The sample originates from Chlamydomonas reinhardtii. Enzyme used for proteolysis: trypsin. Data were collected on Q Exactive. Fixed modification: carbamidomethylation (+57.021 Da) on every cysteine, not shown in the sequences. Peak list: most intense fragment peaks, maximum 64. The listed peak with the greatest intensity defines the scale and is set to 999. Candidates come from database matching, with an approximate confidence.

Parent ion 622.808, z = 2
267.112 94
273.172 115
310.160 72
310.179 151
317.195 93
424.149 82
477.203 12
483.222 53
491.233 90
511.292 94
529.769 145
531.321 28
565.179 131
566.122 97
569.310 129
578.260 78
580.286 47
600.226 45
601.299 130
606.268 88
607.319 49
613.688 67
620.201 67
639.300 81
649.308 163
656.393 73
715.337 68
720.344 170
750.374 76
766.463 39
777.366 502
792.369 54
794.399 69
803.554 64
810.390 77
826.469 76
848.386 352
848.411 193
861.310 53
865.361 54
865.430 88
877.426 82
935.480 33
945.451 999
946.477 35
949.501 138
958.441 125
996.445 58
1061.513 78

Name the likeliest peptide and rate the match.
DALPAGAASGMQR (secure)

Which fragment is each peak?
- 491.233: y(4)+
- 529.769: y(11)++
- 578.260: y(5)+
- 649.308: y(6)+
- 720.344: y(7)+
- 777.366: y(8)+
- 848.411: y(9)+
- 945.451: y(10)+

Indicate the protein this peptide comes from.
HMG box domain-containing protein (CHLRE_17g702650v5, A0A2K3CP12), residues 266 to 278.

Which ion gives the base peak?
m/z: 945.451 | Ion: y(10)+ | Description: the last 10 residues (PAGAASGMQR), charge 1+